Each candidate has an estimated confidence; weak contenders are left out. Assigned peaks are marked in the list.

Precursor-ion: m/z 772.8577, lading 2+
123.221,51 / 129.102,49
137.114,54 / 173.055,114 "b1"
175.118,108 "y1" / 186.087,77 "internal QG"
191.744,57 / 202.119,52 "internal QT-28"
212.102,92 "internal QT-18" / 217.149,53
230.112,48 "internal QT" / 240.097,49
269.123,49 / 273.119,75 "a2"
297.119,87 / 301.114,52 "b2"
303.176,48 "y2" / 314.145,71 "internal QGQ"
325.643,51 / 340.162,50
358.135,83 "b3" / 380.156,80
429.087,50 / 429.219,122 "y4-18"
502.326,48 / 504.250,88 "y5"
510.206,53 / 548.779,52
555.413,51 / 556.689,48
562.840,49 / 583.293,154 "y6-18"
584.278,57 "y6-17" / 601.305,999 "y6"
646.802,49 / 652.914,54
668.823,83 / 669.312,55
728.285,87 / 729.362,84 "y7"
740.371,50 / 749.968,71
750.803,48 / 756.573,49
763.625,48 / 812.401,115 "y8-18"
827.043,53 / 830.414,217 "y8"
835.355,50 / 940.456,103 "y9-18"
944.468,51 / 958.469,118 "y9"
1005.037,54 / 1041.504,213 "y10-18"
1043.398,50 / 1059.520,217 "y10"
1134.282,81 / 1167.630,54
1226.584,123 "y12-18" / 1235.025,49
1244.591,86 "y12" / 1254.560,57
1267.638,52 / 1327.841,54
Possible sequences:
  (carb)-EQGQTQTQPGSGQR: 99%
Calculated mass: 1543.6975 Da; Share of listed intensity explained: 62%; Cleavages seen: 11 of 13; Neutral mass: 1543.701 Da; Order taken from the database: G10-G12

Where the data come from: The sample derives from Homo sapiens. Sample conditions: clinical group: histologically normal; time: adult; material: esophagus; extract: basic reversed-phase peptide fractionation; method: basic reversed-phase fractionation, LTQ Orbitrap Elite; fraction: 18. Proteolysis was carried out with trypsin. Frag. method: HCD.